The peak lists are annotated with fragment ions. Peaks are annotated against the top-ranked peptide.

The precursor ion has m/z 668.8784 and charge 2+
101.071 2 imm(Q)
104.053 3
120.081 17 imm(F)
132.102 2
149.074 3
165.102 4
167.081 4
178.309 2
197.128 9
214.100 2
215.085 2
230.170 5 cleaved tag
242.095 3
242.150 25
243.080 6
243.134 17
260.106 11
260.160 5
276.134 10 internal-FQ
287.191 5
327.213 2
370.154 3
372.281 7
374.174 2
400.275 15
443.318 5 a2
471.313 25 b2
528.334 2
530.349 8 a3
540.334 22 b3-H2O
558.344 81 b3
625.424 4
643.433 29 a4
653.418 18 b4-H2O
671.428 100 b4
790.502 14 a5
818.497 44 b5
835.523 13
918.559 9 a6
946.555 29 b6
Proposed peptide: [TMT6plex]-LQSLFQSER (confidence 0.50)
Neutral mass: 1335.742 Da

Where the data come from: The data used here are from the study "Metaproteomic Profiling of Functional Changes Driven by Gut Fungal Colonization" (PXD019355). This sample is of Mus musculus origin. Gnotobiotic mice were colonized with a bacterial consortium, a fungal consortium, both, or kept germ-free to study how gut fungi change the host proteome. Jejunal tissue was analysed with TMT 6-plex labelling, with several samples mixed in each run. Conditions of this sample: material: jejunal tissue. Enzyme used for proteolysis: trypsin. Data were collected with HCD fragmentation on Orbitrap Fusion Lumos.